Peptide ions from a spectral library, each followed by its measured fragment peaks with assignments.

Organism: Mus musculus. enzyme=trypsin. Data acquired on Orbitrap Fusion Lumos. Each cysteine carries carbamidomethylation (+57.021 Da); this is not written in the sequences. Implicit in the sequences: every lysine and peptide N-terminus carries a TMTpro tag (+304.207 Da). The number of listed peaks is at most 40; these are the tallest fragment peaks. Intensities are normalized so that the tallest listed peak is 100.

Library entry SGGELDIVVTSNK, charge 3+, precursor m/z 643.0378
110.071	2	?
120.080	2	?
136.075	2	?
152.056	1	?
201.123	4	int VT
211.094	2	?
229.118	8	int LD
230.170	4	?
282.181	1	?
305.214	6	cleaved tag
318.169	2	?
388.288	6	?
392.246	3	b1
405.263	2	?
449.267	1	b2
451.320	15	y1
506.289	3	b3
548.336	2	y2-NH3
565.363	14	y2
634.329	2	?
634.383	2	y3-H2O
635.331	28	b4
635.366	2	y3-NH3
652.394	17	y3
736.417	2	y4-NH3
748.415	11	b5
753.442	23	y4
835.483	1	y5-NH3
845.433	3	b6-H2O
852.510	10	y5
862.439	4	?
863.442	100	b6
948.530	2	a7
951.577	1	y6
976.526	30	b7
1075.594	9	b8
1127.589	3	?
1186.685	1	?
1284.714	3	?
1926.864	2	?
Conf.: high

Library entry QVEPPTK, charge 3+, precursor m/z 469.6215
110.071	7	?
120.080	9	?
123.080	4	?
136.075	3	?
171.112	6	int PT-CO
175.118	11	?
181.097	4	int PT-H2O
181.588	3	?
199.107	4	int PT
207.112	16	?
209.092	4	?
230.170	14	?
232.176	4	?
244.163	3	?
248.193	3	?
305.214	26	cleaved tag
322.240	8	?
329.171	6	?
364.734	4	y4-H2O 2+
388.287	9	?
405.277	15	a1
432.269	5	?
433.272	100	b1
451.244	7	?
451.320	45	y1
463.283	9	?
489.285	4	?
504.346	14	a2
532.341	53	b2
534.356	8	y2-H2O
552.367	43	y2
562.351	25	?
591.352	6	?
631.409	5	y3-H2O
633.388	15	a3
649.419	84	y3
661.383	50	b3
703.408	18	?
714.396	7	?
746.471	45	y4
Conf.: high

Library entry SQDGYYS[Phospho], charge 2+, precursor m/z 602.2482
119.049	3	?
136.076	100	Y immonium
152.057	3	?
186.016	5	y1
193.097	1	?
230.170	6	?
234.076	2	?
248.194	2	?
251.102	29	y2-H3PO4
251.651	2	?
299.139	3	?
305.214	5	cleaved tag
309.656	2	?
318.169	4	?
329.162	1	?
349.079	21	y2
364.251	2	a1
374.236	2	?
392.246	11	b1
414.166	1	y3-H3PO4
451.320	5	?
487.254	3	?
492.310	2	a2
502.294	2	b2-H2O
504.346	7	?
520.305	8	b2
522.357	2	?
537.331	2	?
548.372	3	?
635.331	21	b3
674.343	2	b4-H2O
692.353	55	b4
715.406	3	?
734.472	1	?
809.410	5	?
827.421	39	a5
837.405	3	b5-H2O
855.416	26	b5
1548.838	4	?
1551.845	2	?
Conf.: high